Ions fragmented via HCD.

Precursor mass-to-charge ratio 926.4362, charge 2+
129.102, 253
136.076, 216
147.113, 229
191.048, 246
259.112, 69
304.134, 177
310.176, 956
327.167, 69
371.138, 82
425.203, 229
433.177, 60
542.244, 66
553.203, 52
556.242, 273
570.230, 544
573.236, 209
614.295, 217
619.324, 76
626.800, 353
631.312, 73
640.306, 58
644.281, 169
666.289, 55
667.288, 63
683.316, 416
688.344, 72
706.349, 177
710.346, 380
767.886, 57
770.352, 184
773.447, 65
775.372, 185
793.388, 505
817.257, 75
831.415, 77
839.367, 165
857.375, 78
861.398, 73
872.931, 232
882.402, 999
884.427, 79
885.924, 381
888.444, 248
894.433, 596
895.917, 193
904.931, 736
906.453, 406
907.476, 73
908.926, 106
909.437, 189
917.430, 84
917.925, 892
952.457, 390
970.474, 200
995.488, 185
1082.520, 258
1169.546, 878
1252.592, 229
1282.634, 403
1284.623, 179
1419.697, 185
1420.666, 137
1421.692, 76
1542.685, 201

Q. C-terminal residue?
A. Lysine, written K.

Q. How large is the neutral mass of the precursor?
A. 1850.858 Da [(m/z − 1.00728) × 2].

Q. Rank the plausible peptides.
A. (carb)-M(ox)LEHLSSLPTQMDYK
Estimated confidence: secure

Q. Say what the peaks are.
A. 129.102 y1-H2O, 136.076 Imm-Y, 147.113 y1, 191.048 b1, 304.134 b2, 310.176 y2, 327.167 internal PTQ, 425.203 y3, 433.177 b3, 556.242 y4, 570.230 b4, 573.236 internal PTQMD, 619.324 b5-CH4SO, 640.306 b11-NH3++, 666.289 y5-H2O, 683.316 b5, 706.349 b6-CH4SO, 710.346 y12++, 770.352 b6, 793.388 b7-CH4SO, 831.415 y14++, 839.367 b7-H2O, 857.375 b7, 882.402 y7, 894.433 parent-CH4SO++, 917.430 parent-H2O++, 917.925 parent-NH3++, 952.457 b8-H2O, 970.474 b8, 995.488 y8, 1082.520 y9, 1169.546 y10, 1282.634 y11, 1419.697 y12, 1542.685 b13

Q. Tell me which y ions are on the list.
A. y1, y2, y3, y4, y7, y8, y9, y10, y11, y12 and y14.

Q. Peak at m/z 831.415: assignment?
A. m/z 831.415, ion y14++, the last 14 residues (LEHLSSLPTQMDYK), charge 2+.

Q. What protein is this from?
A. Signal peptidase complex subunit 1 (SPCS1, Q9Y6A9), residues 68 to 82.